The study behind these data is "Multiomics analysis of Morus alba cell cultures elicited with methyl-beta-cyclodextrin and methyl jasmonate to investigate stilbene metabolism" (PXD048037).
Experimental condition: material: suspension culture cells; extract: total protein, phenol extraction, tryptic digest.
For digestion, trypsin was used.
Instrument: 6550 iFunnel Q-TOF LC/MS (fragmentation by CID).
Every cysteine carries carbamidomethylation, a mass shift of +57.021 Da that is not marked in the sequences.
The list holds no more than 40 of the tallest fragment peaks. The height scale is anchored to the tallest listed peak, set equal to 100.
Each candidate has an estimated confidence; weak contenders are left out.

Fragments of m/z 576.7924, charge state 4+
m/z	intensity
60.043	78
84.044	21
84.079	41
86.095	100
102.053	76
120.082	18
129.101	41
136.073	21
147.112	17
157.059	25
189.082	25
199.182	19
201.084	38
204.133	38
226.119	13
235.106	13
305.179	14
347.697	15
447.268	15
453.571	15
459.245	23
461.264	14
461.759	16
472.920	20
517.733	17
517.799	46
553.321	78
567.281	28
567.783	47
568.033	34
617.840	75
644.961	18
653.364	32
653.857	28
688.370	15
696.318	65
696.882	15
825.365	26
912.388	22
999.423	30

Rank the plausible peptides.
KLDSHLGGLLAEASSEEDFTGK
Confidence: 0.99

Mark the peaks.
86.095: Imm-L/I
553.321: b11++
60.043: Imm-S
102.053: Imm-E
617.840: b12++
696.318: y6
517.799: b10++
84.079: Imm-K-NH3
129.101: y1-H2O
204.133: y2
653.364: b13++
999.423: y9
567.281: y5
825.365: y7
912.388: y8
84.044: Imm-E-H2O
120.082: Imm-F
147.112: y1
688.370: b14-NH3++
347.697: b6++
696.882: b14++
305.179: y3
461.264: b9++